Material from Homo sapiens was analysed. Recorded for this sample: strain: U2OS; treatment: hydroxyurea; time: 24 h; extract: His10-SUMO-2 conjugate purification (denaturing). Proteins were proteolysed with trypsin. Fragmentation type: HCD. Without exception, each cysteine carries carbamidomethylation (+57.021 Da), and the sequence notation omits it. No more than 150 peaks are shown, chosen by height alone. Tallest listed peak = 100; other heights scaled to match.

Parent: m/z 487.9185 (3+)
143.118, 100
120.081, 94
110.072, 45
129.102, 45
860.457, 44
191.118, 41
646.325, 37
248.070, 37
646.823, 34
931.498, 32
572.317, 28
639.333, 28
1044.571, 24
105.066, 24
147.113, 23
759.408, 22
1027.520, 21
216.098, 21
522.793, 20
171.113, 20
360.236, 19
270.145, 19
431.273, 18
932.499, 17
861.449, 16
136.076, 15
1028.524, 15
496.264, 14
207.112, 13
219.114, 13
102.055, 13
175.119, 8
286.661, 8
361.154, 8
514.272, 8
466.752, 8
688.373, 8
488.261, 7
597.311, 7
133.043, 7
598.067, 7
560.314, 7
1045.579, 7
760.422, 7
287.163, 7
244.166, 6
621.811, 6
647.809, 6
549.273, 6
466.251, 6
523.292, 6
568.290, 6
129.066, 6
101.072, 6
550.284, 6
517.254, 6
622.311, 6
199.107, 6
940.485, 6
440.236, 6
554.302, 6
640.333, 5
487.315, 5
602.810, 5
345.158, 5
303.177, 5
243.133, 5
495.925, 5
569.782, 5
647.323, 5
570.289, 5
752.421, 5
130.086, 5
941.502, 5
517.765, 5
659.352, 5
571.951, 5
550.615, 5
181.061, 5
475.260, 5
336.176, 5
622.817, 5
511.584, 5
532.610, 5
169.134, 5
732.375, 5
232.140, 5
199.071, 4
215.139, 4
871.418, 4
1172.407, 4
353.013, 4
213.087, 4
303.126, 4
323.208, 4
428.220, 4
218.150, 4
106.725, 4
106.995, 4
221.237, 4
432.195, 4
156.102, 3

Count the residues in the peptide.
It has 14 residues.

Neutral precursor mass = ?
Multiplying (m/z − 1.00728) by 3 gives a neutral mass of 1460.734 Da.

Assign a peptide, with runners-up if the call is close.
1) AVSCLATAQEGARK, 90%

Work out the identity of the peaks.
101.072 (imm Q), 102.055 (imm E), 129.102 (y1-H2O), 130.086 (y1-NH3), 133.043 (imm C(cam)), 143.118 (a2), 147.113 (y1), 171.113 (b2), 336.176 (y6-NH3++), 345.158 (internal CLA), 361.154 (internal SCL), 431.273 (y4), 466.251 (y9++), 522.793 (y10++), 523.292 (y10++ isotope), 560.314 (y5), 602.810 (y11++), 646.325 (y12++), 646.823 (y12++ isotope), 647.323 (y12++ 2nd isotope), 688.373 (y6), 759.408 (y7), 860.457 (y8), 931.498 (y9), 932.499 (y9 isotope), 1044.571 (y10), 1045.579 (y10 isotope)

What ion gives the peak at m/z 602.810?
What appears at m/z 602.810 is y11++, namely the last 11 residues (CLATAQEGARK), charge 2+.

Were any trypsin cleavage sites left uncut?
Yes, 1: after R13.

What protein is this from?
Zinc finger protein 106 (ZNF106, Q9H2Y7), residues 1658 to 1671.